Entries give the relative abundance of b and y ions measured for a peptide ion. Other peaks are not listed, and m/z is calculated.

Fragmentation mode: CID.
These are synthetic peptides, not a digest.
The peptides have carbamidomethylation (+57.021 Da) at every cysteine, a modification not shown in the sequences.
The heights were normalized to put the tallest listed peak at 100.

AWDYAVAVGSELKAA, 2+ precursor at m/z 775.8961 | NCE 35
258.124  1 [b2]
289.187  2 [y3]
373.151  2 [b3]
402.271  3 [y4]
472.774  2 [y10 2+]
508.293  2 [y11 2+]
531.314  4 [y5]
536.214  3 [b4]
607.251  9 [b5]
618.346  11 [y6]
647.338  4 [y13 2+]
675.367  42 [y7]
695.854  27 [b13 2+]
706.320  25 [b6]
731.372  100 [b14 2+]
740.378  17 [y14 2+]
845.473  12 [y9]
876.425  43 [b8]
933.446  7 [b9]
944.541  6 [y10]
1015.578  4 [y11]
1020.479  3 [b10]
1149.521  3 [b11]
1178.642  2 [y12]
1262.605  18 [b12]
1293.668  2 [y13]
1390.700  12 [b13]

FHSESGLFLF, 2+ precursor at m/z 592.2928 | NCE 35
279.170  12 [y2]
285.135  1 [b2]
426.239  10 [y3]
453.211  17 [b8 2+]
501.209  29 [b4]
509.753  100 [b9 2+]
518.759  4 [y9 2+]
539.323  2 [y4]
683.376  2 [y6]
758.347  23 [b7]
905.415  57 [b8]
1018.499  39 [b9]

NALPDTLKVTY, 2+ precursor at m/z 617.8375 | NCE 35
182.081  2 [y1]
186.087  2 [b2]
283.129  5 [y2]
299.171  36 [b3]
382.197  1 [y3]
468.755  3 [y8 2+]
476.777  1 [b9 2+]
510.292  4 [y4]
525.297  11 [y9 2+]
527.301  16 [b10 2+]
560.816  2 [y10 2+]
725.383  3 [b7]
839.451  1 [y7]
853.478  3 [b8]
936.504  100 [y8]
952.546  9 [b9]
1049.588  5 [y9]
1053.594  9 [b10]

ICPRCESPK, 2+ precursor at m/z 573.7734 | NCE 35
244.166  24 [y2]
274.122  25 [b2]
331.198  24 [y3]
437.216  45 [y7 2+]
452.194  2 [b7 2+]
460.240  2 [y4]
500.721  3 [b8 2+]
517.231  42 [y8 2+]
527.276  4 [b4]
620.271  4 [y5]
687.307  2 [b5]
776.372  2 [y6]
816.349  45 [b6]
873.425  100 [y7]
903.381  61 [b7]
1000.434  2 [b8]
1033.455  2 [y8]

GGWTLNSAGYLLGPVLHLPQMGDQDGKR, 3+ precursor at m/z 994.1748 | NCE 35
301.130  1 [b3]
360.235  8 [y3]
388.188  1 [y7 2+]
402.177  4 [b4]
453.709  2 [y8 2+]
475.262  2 [y4]
515.261  4 [b5]
566.264  12 [y10 2+]
603.321  9 [y5]
622.806  7 [y11 2+]
629.304  3 [b6]
691.336  10 [y12 2+]
716.336  4 [b7]
718.348  1 [y6]
747.878  9 [y13 2+]
775.369  6 [y7]
787.373  5 [b8]
797.412  3 [y14 2+]
844.395  4 [b9]
845.938  20 [y15 2+]
868.960  3 [b17 2+]
874.449  100 [y16 2+]
906.410  6 [y8]
925.502  3 [b18 2+]
930.991  47 [y17 2+]
1007.458  1 [b10]
1034.468  4 [y9]
1038.057  2 [b20 2+]
1069.065  13 [y19 2+]
1097.576  88 [y20 2+]
1103.578  8 [b21 2+]
1120.542  6 [b11]
1131.521  22 [y10]
1133.094  38 [y21 2+]
1176.610  47 [y22 2+]
1189.602  11 [b23 2+]
1233.626  93 [b12]
1244.605  4 [y11]
1290.648  43 [b13]
1340.697  5 [y25 2+]
1381.664  5 [y12]
1387.700  1 [b14]
1403.703  4 [b27 2+]
1494.748  1 [y13]
1736.912  2 [b17]
1849.996  2 [b18]

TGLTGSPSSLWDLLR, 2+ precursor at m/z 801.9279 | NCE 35
272.160  2 [b3]
288.203  3 [y2]
373.208  6 [b4]
401.287  9 [y3]
430.230  4 [b5]
495.274  2 [y8 2+]
516.314  10 [y4]
517.262  9 [b6]
543.801  8 [y9 2+]
587.317  4 [y10 2+]
614.314  3 [b7]
615.828  4 [y11 2+]
666.351  29 [y12 2+]
701.346  4 [b8]
702.393  20 [y5]
722.893  8 [y13 2+]
751.404  10 [y14 2+]
788.378  11 [b9]
815.477  4 [y6]
901.463  4 [b10]
902.509  6 [y7]
989.541  5 [y8]
1086.594  100 [y9]
1087.542  29 [b11]
1173.626  17 [y10]
1202.569  5 [b12]
1230.648  29 [y11]
1315.653  2 [b13]
1331.695  9 [y12]
1428.737  6 [b14]

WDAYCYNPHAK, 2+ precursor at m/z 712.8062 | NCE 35
218.150  4 [y2]
302.114  19 [b2]
355.209  10 [y3]
373.151  35 [b3]
445.203  6 [y7 2+]
452.262  100 [y4]
526.735  4 [y8 2+]
536.214  10 [b4]
562.253  50 [y9 2+]
566.305  33 [y5]
604.235  4 [b9 2+]
619.767  10 [y10 2+]
639.753  6 [b10 2+]
696.245  23 [b5]
729.368  44 [y6]
859.308  8 [b6]
889.398  94 [y7]
973.351  21 [b7]
1052.462  54 [y8]
1123.499  46 [y9]
1207.463  15 [b9]
1238.526  6 [y10]
1278.500  13 [b10]

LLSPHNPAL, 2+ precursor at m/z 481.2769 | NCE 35
227.175  33 [b2]
300.192  6 [y3]
314.207  14 [b3]
368.193  17 [y7 2+]
380.211  2 [b7 2+]
411.260  1 [b4]
414.235  5 [y4]
415.730  93 [b8 2+]
424.735  24 [y8 2+]
548.319  3 [b5]
551.294  10 [y5]
648.346  20 [y6]
662.362  8 [b6]
735.378  100 [y7]
830.452  17 [b8]
848.462  3 [y8]

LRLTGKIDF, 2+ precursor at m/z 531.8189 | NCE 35
166.086  4 [y1]
270.192  3 [b2]
281.113  15 [y2]
335.224  4 [b6 2+]
383.277  11 [b3]
391.766  31 [b7 2+]
394.197  3 [y3]
449.279  100 [b8 2+]
484.324  7 [b4]
522.292  18 [y4]
541.346  5 [b5]
579.314  1 [y5]
669.441  33 [b6]
680.361  1 [y6]
782.525  27 [b7]
793.445  4 [y7]
897.552  3 [b8]

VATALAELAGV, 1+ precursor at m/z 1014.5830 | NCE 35
456.282  3 [b5]
527.319  8 [b6]
559.309  6 [y6]
656.361  23 [b7]
672.393  3 [y7]
743.430  5 [y8]
769.445  48 [b8]
840.483  100 [b9]
897.504  100 [b10]
915.515  19 [y10]

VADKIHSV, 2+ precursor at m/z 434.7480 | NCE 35
171.113  18 [b2]
205.118  16 [y2]
286.140  5 [b3]
292.182  2 [y5 2+]
332.692  9 [b6 2+]
342.177  14 [y3]
349.695  18 [y6 2+]
376.208  55 [b7 2+]
385.214  100 [y7 2+]
414.235  4 [b4]
455.261  5 [y4]
527.319  5 [b5]
583.356  11 [y5]
664.378  29 [b6]
698.383  41 [y6]
751.410  5 [b7]
769.420  16 [y7]

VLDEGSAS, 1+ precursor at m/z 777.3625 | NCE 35
328.187  4 [b3]
450.183  8 [y5]
457.229  10 [b4]
514.251  7 [b5]
565.210  17 [y6]
601.283  24 [b6]
672.320  100 [b7]
678.294  2 [y7]

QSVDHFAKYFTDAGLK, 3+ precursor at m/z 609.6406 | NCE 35
388.255  11 [y4]
457.230  2 [b8 2+]
521.782  4 [y9 2+]
557.301  2 [y10 2+]
604.330  100 [y6]
630.835  2 [y11 2+]
699.364  9 [y12 2+]
720.333  3 [b12 2+]
751.398  5 [y7]
756.878  2 [y13 2+]
785.358  1 [b7]
806.412  4 [y14 2+]
914.462  5 [y8]

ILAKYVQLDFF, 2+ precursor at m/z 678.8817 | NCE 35
227.175  5 [b2]
298.213  2 [b3]
313.155  30 [y2]
408.753  2 [b7 2+]
426.307  7 [b4]
428.182  11 [y3]
465.295  3 [b8 2+]
522.808  48 [b9 2+]
530.279  2 [y8 2+]
541.266  27 [y4]
565.798  7 [y9 2+]
589.371  11 [b5]
596.342  100 [b10 2+]
622.340  12 [y10 2+]
669.324  48 [y5]
688.439  45 [b6]
768.393  6 [y6]
816.498  48 [b7]
929.582  55 [b8]
931.456  9 [y7]
1044.609  81 [b9]
1059.551  6 [y8]
1130.588  23 [y9]
1191.677  16 [b10]